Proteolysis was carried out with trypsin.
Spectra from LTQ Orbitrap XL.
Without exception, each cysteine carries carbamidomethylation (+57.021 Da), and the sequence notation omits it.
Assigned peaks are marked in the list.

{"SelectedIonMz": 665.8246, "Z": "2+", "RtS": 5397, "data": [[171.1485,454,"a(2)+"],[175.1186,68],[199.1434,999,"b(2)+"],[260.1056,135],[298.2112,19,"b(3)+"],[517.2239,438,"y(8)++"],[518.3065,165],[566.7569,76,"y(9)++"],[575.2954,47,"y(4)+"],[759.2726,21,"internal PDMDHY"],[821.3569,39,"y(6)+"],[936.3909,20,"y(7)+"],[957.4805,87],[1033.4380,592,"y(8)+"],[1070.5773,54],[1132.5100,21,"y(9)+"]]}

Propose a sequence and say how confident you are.
VVVPDMDHYQK
Reliability: very strong

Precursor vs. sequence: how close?
The calculated m/z comes out at 665.8266, for an error of -3.1 ppm.

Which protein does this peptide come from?
AsnC family transcriptional regulator (PP_4776, Q88DP7), residues 112 to 122.

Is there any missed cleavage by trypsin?
There are none.

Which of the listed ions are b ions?
b2 and b3.